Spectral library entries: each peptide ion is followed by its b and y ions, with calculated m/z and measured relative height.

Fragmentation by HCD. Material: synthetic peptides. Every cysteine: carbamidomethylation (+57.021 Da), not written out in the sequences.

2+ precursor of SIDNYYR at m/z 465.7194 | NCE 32
175.119 14 y1
201.123 13 b2
316.150 2 b3
338.182 8 y2
501.246 9 y3
615.289 33 y4
730.315 100 y5
843.400 1 y6

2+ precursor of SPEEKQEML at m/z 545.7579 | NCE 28
132.102 52 y1
185.092 40 b2
263.142 24 y2
314.135 28 b3
414.690 20 b7++
480.211 44 b8++
502.242 100 y8++
648.339 16 y5
699.331 20 b6
777.381 32 y6
828.373 80 b7
906.424 72 y7
959.414 44 b8

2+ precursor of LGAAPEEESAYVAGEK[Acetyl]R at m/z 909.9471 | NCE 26
171.113 3 b2
175.119 2 y1
242.150 24 b3
313.187 15 b4
345.224 5 y2
410.240 1 b5
474.267 1 y3
531.289 15 y4
539.282 3 b6
602.326 23 y5
668.325 3 b7
701.394 15 y6
753.857 100 y13++
789.376 18 y14++
797.368 3 b8
824.894 1 y15++
853.405 1 y16++
864.457 18 y7
884.400 1 b9
935.495 10 y8
955.437 3 b10
1022.527 18 y9
1118.500 3 b11
1151.569 13 y10
1217.568 3 b12
1280.612 11 y11
1288.606 2 b13
1409.654 5 y12
1506.707 48 y13

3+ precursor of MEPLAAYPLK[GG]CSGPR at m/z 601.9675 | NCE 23
175.119 1 y1
261.090 28 b2
329.193 2 y3
358.143 1 b3
409.701 2 y6++
416.225 1 y4
514.769 14 y8++
542.264 2 b5
576.256 6 y5
596.301 11 y9++
613.301 3 b6
631.819 4 y10++
667.338 11 y11++
723.880 5 y12++
772.406 100 y13++
776.365 3 b7
818.394 3 y6
836.927 4 y14++
1028.531 11 y8
1191.594 2 y9

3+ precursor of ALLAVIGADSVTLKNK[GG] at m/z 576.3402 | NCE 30
185.128 100 b2
261.156 32 y1
298.213 52 b3
369.250 37 b4
375.199 21 y2
468.318 31 b5
503.294 45 y3
545.299 14 y9++
573.809 25 y10++
616.378 35 y4
630.351 63 y11++
679.886 17 y12++
715.404 32 y13++
717.425 99 y5
771.946 13 y14++
816.494 13 y6
903.526 27 y7
1018.553 20 y8
1089.590 16 y9
1146.611 48 y10
1259.695 9 y11

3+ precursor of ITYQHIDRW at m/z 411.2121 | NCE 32
205.097 11 y1
215.139 5 b2
361.198 32 y2
363.688 35 y5++
427.717 5 y6++
476.225 30 y3
509.249 13 y7++
559.773 16 y8++
589.309 74 y4
726.368 100 y5
854.427 38 y6

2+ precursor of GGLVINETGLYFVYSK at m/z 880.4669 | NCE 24
147.113 4 y1
228.134 50 b3
234.145 18 y2
327.203 87 b4
397.208 44 y3
440.287 35 b5
496.277 17 y4
554.330 5 b6
643.345 22 y5
660.827 1 y11++
683.372 13 b7
717.369 6 y12++
766.903 6 y13++
784.420 7 b8
806.408 26 y6
841.441 3 b9
851.956 8 y15++
919.492 8 y7
954.525 6 b10
976.514 46 y8
1077.562 58 y9
1117.589 4 b11
1206.604 34 y10
1264.657 3 b12
1320.647 100 y11
1363.726 5 b13
1433.731 55 y12
1526.789 1 b14
1532.800 2 y13

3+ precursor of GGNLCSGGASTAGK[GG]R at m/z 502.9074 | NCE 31
115.050 19 b2
175.119 16 y1
229.093 86 b3
237.643 2 y3++
273.161 9 y4++
323.685 11 y5++
342.177 35 b4
367.201 10 y6++
402.720 3 y7++
417.257 12 y2
431.230 4 y8++
459.741 10 y9++
474.278 100 y3
502.208 3 b5
503.257 30 y10++
545.315 99 y4
583.273 58 y11++
589.240 3 b6
639.815 11 y12++
646.363 54 y5
696.836 7 y13++
703.283 4 b8
733.395 74 y6
774.320 6 b9
804.432 14 y7
861.454 13 y8
918.475 27 y9
1005.507 17 y10

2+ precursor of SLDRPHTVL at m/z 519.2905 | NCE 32
132.102 4 y1
201.123 23 b2
231.170 12 y2
316.150 4 b3
353.685 53 b6++
361.719 1 y6++
404.209 100 b7++
453.743 20 b8++
469.277 2 y4
472.251 14 b4
475.775 1 y8++
566.330 3 y5
569.304 4 b5
706.363 46 b6
722.431 4 y6
807.411 18 b7
837.458 21 y7
906.479 3 b8

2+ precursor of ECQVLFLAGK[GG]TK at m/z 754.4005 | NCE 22
147.113 15 y1
248.160 12 y2
290.081 16 b2
418.139 27 b3
490.298 7 y3
517.208 34 b4
547.320 51 y4
609.864 10 y10++
618.357 49 y5
630.292 34 b5
731.441 79 y6
777.360 20 b6
878.509 100 y7
890.444 21 b7
961.481 15 b8
991.594 85 y8
1090.662 24 y9
1218.720 19 y10
1260.641 9 b10

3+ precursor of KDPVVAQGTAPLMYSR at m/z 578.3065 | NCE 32
175.119 4 y1
244.129 8 b2
262.151 3 y2
305.682 4 b6++
369.711 2 b7++
383.699 30 y6++
398.222 4 b8++
419.218 3 y7++
425.214 13 y3
440.250 8 b4
448.745 2 b9++
539.319 22 b5
556.255 33 y4
610.356 14 b6
669.339 23 y5
736.384 2 b14++
738.414 5 b7
766.392 100 y6
795.436 5 b8
837.429 15 y7
896.484 6 b9
938.476 5 y8
967.521 5 b10
995.498 16 y9